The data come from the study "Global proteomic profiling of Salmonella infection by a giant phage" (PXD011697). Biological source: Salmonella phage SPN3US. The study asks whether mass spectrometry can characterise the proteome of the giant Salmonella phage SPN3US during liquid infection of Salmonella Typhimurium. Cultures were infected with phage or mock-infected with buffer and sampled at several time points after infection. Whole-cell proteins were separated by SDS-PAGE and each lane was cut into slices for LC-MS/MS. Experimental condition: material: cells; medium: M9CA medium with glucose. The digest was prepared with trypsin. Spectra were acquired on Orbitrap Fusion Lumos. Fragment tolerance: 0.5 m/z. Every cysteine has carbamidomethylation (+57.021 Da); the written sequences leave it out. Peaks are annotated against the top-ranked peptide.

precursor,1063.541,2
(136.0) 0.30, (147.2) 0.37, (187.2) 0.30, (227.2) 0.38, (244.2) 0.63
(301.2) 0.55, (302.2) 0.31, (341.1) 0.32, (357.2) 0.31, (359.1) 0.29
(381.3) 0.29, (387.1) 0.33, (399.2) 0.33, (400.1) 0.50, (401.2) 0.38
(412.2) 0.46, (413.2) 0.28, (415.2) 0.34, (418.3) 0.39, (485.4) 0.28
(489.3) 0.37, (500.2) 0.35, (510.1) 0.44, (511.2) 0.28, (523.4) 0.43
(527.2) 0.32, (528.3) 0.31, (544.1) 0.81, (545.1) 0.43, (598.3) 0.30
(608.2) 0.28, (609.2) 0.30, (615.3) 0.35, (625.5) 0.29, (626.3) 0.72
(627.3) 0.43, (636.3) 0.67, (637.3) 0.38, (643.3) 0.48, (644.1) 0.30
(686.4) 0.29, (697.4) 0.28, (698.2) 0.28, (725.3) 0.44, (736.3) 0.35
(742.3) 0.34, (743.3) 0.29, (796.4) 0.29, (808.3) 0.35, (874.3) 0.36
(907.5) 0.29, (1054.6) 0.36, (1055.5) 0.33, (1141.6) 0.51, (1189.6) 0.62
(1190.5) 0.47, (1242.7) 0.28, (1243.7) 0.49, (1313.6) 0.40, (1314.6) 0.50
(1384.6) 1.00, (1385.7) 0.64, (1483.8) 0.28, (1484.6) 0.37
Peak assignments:
y1+ 147.2
y4+ 418.3
y5+ 489.3
y6+ 636.3
y9+ 907.5
y11+ 1141.6
y12+ 1242.7
y13+ 1313.6
y14+ 1384.6
y15+ 1483.8
b2+ 244.2
b4+ 415.2
b5+ 544.1
b6+ 643.3
b7+ 742.3
b3-NH3+ 341.1
b6-H2O+ 625.5
b7-NH3+ 725.3
b8-NH3+ 796.4
y14+ isotope 1385.7
Hits:
1) DQNGEVVAATSFTAVFASALK (very high, 99%)
Theoretical neutral mass: 2125.0691 Da; Backbone bonds with an ion: 13 of 20; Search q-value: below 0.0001; Taxon: Salmonella phage; Neutral mass: 2125.067 Da